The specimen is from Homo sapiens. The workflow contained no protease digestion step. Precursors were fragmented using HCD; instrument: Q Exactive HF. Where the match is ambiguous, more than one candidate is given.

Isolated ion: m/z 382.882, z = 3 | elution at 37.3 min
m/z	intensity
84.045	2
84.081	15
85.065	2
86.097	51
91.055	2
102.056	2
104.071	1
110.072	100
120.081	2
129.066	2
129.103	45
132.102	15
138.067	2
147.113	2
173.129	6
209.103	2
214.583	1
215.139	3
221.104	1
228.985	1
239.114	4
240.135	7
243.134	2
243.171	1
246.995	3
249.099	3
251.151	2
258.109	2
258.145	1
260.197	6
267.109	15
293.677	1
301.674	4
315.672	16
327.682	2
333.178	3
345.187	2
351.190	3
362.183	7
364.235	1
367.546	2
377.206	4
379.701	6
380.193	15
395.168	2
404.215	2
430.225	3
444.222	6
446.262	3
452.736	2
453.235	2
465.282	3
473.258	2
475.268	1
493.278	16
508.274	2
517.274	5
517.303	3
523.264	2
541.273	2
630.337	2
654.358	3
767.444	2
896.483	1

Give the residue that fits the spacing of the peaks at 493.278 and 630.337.
Between the peaks lies a gap of 137.059, matching histidine (H), for which the residue mass is 137.059.

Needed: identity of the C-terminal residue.
The residue is leucine or isoleucine (L/I).

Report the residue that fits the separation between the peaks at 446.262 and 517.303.
The residue mass of alanine (A) is 71.037, which matches the gap of 71.041.

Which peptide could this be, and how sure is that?
- HEIIHAGEKL | 99%

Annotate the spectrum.
Imm-E-H2O = 84.045; Imm-K-NH3 = 84.081; Imm-L/I = 86.097; Imm-E = 102.056; Imm-H = 110.072; int AG = 129.066; y1 = 132.102; int HA = 209.103; int EI-CO = 215.139; a2 = 239.114; int EK-H2O = 240.135; int EI = 243.134; y2-NH3 = 243.171; b2-H2O = 249.099; int IH = 251.151; int AGE = 258.109; int EK = 258.145; y2 = 260.197; b2 = 267.109; b5++ = 315.672; y6++ = 327.682; b6++ = 351.190; b3-H2O = 362.183; int IIH = 364.235; prec-NH3+++ = 377.206; b7++ = 379.701; b3 = 380.193; int HAGE = 395.168; b8++ = 444.222; y4 = 446.262; a4 = 465.282; b4-H2O = 475.268; b4 = 493.278; b9++ = 508.274; y5 = 517.303; b5 = 630.337; y6 = 654.358; y7 = 767.444